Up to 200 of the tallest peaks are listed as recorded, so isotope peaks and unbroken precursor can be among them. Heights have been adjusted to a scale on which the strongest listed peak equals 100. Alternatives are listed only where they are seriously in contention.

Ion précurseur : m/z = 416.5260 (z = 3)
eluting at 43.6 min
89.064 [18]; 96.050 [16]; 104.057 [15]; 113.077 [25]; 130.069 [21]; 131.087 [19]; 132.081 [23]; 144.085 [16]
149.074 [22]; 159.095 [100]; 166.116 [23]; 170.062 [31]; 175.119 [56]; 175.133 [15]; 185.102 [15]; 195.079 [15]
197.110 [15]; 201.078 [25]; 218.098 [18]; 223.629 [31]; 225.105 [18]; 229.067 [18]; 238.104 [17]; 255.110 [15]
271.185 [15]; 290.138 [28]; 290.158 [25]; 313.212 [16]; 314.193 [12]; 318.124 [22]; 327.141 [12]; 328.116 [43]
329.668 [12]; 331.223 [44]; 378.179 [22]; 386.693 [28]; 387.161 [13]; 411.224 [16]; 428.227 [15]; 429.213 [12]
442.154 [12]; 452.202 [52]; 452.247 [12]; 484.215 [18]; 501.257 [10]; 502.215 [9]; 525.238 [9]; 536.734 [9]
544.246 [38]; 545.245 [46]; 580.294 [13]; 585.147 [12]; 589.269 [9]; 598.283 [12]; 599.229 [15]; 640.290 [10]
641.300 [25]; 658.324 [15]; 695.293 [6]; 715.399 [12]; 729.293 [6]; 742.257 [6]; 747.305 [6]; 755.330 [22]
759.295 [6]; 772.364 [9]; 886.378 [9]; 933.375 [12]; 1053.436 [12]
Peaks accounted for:
- y1, 175.119
- y2, 331.223
- y2 2+, 166.116
- y3 2+, 223.629
- y5, 658.324
- y5 2+, 329.668
- y6, 772.364
- y6 2+, 386.693
- y7 2+, 452.202
- y8 2+, 545.245
- y2-H2O, 313.212
- y2-NH3, 314.193
- y3-NH3, 429.213
- y4-NH3, 544.246
- y5-NH3, 641.300
- y6-NH3, 755.330
- y6-NH3 2+, 378.179
- y7-NH3, 886.378
- y8-NH3 2+, 536.734
- b3-H2O, 327.141
- internal-PDD, 328.116
- internal-DDR, 387.161
- internal-PDDR, 484.215
- immonium W, 159.095
Match: GTWMNPDDRR
Assignment confidence: very strong
Other contenders: -
Mods: none; Theoretical neutral mass: 1246.5513 Da; Explained intensity: 49%; Order not fixed by the main ion series: G1-T2, P6-D7

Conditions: Experimental condition: organism: Helicobacter pylori. Digested with trypsin.